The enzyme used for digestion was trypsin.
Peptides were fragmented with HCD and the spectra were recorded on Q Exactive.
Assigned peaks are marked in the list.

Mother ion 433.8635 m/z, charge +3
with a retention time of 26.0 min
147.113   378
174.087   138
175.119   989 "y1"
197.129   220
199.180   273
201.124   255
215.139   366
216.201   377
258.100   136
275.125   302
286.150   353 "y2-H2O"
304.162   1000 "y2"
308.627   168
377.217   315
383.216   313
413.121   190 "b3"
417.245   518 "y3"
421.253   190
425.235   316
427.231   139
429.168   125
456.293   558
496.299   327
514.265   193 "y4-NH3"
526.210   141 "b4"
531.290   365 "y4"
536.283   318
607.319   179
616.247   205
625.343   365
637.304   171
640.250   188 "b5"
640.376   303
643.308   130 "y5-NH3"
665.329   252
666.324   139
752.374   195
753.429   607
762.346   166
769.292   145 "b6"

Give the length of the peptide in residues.
10 residues.

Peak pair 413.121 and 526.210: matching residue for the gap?
Gap: 113.089 | Match: leucine or isoleucine (L/I) | Residue mass: 113.084

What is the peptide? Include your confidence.
N[Deamidated]C[Carbamidomethyl]HLNENIER (prob. 0.98)

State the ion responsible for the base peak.
m/z 304.162 = y2; the last 2 residues (ER), charge 1+.

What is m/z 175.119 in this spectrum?
The signal at m/z 175.119 is annotated y1: the last residue (R), charge 1+.

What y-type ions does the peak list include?
y1, y2, y3 and y4.

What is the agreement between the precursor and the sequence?
Error +1.0 ppm vs. calculated m/z 433.8631.